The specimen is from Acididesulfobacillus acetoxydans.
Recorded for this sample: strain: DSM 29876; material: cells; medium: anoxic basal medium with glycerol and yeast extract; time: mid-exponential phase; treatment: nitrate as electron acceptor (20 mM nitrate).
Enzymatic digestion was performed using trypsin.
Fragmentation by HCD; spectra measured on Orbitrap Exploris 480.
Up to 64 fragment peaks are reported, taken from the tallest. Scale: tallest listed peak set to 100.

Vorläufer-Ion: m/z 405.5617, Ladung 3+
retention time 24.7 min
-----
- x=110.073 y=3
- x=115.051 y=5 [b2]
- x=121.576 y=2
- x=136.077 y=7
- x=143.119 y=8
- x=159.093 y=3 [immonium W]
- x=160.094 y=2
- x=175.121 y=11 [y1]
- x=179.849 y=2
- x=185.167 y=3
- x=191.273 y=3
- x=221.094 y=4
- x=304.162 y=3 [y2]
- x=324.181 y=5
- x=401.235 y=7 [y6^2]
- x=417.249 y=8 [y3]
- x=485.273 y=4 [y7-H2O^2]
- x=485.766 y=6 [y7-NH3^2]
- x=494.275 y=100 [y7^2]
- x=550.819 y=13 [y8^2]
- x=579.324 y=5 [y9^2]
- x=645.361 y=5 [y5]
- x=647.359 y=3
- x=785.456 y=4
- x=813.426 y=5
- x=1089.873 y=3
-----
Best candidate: GGIWREVLER (99%)
Molecular formula: C54H87N17O15
Calculated mass: 1213.6568 Da
Matched intensity: 75%
Source protein: P-type Ca(2+) transporter (DEACI_0138, A0A8S0W547)
Protein's organism: Acididesulfobacillus acetoxydans
Precursor neutral mass: 1213.663 Da
Order not shown by the fragments: E6-V7